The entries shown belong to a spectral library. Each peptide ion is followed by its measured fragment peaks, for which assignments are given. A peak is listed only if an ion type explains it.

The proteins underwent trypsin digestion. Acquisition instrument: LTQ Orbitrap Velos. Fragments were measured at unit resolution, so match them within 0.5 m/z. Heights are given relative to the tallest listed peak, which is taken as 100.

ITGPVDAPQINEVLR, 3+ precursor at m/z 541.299
288.2 [19] <y2> | 315.7 [23] <y5++> | 372.3 [25] <y6++> | 387.3 [37] <y3> | 440.3 [42] <b9++> |
468.3 [39] <b5> | 484.7 [77] <y8++> | 496.6 [61] <b10++> | 516.3 [38] <y4> | 520.4 [93] <y9++> |
577.8 [58] <y10++> | 583.3 [51] <b6> | 618.4 [38] <b12++> | 630.3 [100] <y5> | 631.4 [18] <y5 iso1> |
636.3 [22] <b7-H2O> | 654.4 [63] <b7> | 704.5 [44] <y13++> | 724.5 [25] <b14++> | 743.4 [42] <y6> |
854.4 [17] <y7-NH3> | 879.4 [57] <b9>
Chance of being right: 0.99

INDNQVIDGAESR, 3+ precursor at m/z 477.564
260.1 [7] <y5++> | 262.2 [9] <y2> | 317.6 [19] <y6++> | 342.8 [40] <b6++> | 365.3 [12] <y7-H2O++> |
374.3 [35] <y7++> | 391.2 [34] <y3> | 392.4 [8] <y3 iso1> | 399.3 [95] <b7++> | 423.9 [18] <y8++> |
456.8 [48] <b8++> | 462.3 [17] <y4> | 519.3 [42] <y5> | 585.3 [44] <b5 or b11++> | 616.2 [12] <y6-H2O> |
634.3 [100] <y6> | 635.3 [22] <y6 iso1> | 684.3 [75] <b6> | 685.4 [19] <b6 iso1> | 729.4 [19] <y7-H2O> |
747.4 [27] <y7> | 748.4 [7] <y7 iso1> | 797.3 [16] <b7>
Chance of being right: 0.99

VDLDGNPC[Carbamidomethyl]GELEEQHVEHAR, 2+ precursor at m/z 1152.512
383.1 [8] <y3> | 512.3 [23] <y4> | 513.3 [6] <y4 iso1> | 597.3 [5] <b6-NH3> | 611.3 [12] <y5> |
612.3 [5] <y5 iso1> | 748.4 [21] <y6> | 749.4 [11] <y6 iso1> | 846.1 [51] <y14++> | 859.5 [7] <y7-NH3> |
876.4 [23] <y7> | 877.4 [11] <y7 iso1> | 931.6 [100] <y16++> | 987.5 [4] <y8-H2O> | 1005.4 [22] <y8> |
1006.5 [16] <y8 iso1> | 1036.6 [19] <y18-H2O++> | 1045.6 [78] <y18++> | 1057.4 [6] <b10> | 1116.5 [8] <y9-H2O> |
1134.6 [51] <y9> | 1135.5 [38] <y9 iso1> | 1247.6 [17] <y10> | 1248.5 [13] <y10 iso1> | 1376.5 [4] <y11> |
1433.6 [14] <y12> | 1434.6 [12] <y12 iso1> | 1690.7 [25] <y14> | 1691.7 [25] <y14 iso1> | 1693.7 [8] <b15> |
1694.8 [8] <b15 iso1> | 1792.8 [10] <b16> | 1793.8 [10] <b16 iso1> | 1921.8 [5] <b17>
Chance of being right: 0.99

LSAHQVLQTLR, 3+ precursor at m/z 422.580
175.1 [9] <y1> | 201.1 [9] <b2> | 288.3 [9] <y2> | 316.0 [34] <y5++> | 318.7 [14] <b6++> |
365.6 [8] <y6++> | 375.3 [45] <b7++> | 389.3 [40] <y3> | 390.4 [12] <y3 iso1> | 439.4 [14] <b8++> |
517.3 [100] <y4> | 518.3 [24] <y4 iso1> | 533.4 [67] <y9++> | 577.0 [71] <y10++> | 630.4 [18] <y5> |
636.3 [32] <b6> | 637.3 [13] <b6 iso1>
Chance of being right: 0.99